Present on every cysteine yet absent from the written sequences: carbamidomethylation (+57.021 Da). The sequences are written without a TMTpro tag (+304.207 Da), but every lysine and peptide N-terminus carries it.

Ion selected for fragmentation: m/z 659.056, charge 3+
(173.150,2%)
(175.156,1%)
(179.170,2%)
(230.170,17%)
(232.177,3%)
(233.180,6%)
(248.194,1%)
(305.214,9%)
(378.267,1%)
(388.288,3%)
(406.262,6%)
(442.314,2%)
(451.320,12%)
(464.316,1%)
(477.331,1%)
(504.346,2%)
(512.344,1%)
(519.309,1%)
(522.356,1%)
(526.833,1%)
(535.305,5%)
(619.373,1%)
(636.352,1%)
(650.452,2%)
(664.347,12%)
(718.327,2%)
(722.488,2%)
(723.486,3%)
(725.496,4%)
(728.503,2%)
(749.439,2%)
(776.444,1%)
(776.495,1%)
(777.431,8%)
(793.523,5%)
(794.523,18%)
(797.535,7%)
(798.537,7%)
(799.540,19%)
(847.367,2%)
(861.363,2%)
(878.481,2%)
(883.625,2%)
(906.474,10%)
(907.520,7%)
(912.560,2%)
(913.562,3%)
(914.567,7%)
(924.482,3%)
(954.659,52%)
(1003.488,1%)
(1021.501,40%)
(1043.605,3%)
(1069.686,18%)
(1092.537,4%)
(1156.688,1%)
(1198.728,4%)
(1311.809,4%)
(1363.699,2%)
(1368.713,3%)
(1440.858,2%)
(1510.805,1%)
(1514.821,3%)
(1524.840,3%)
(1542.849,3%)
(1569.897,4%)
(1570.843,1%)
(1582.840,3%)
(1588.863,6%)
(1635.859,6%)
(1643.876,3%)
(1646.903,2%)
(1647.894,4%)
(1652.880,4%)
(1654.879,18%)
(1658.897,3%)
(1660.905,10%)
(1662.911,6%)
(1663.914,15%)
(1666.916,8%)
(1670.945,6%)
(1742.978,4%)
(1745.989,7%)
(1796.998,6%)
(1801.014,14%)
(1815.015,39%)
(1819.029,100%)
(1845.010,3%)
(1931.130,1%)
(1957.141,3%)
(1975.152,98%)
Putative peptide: TEELEDAKK
P(correct): 0.99
Modifications: only the fixed ones
Theoretical neutral mass: 1974.1455 Da
Explained intensity: 42%
Cleavages seen: 8 of 8
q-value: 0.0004
Source protein: Myosin heavy chain, cardiac muscle isoform isoform X3 (LOC103050634, A0A9F2QWV4)
Measured neutral mass: 1974.146 Da
Annotation: 305.214: tag ion | 378.267: a1 | 406.262: b1 | 442.314: y2 2+ | 451.320: y1 | 526.833: y4-NH3 2+ | 535.305: b2 | 619.373: DAK internal | 636.352: a3 | 664.347: b3 | 749.439: a4 | 776.444: y8-H2O 2+ | 777.431: b4 | 878.481: a5 | 883.625: y2 | 906.474: b5 | 954.659: y3 | 1003.488: b6-H2O | 1021.501: b6 | 1069.686: y4 | 1092.537: b7 | 1198.728: y5 | 1311.809: y6 | 1440.858: y7 | 1524.840: b8 | 1569.897: y8 | 1975.152: prec

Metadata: The sample material stems from Python bivittatus. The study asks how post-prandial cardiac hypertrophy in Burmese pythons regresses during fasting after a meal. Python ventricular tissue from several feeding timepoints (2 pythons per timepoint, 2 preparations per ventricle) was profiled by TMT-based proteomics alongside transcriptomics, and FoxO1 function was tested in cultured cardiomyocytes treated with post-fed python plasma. Recorded for this sample: material: heart ventricle tissue; mixed: pooled feeding timepoints (TMT multiplex). The peptides come from proteins digested with trypsin. Acquisition instrument: Q Exactive HF-X. Fragments with a clear isotope pattern were recalculated as singly charged ions.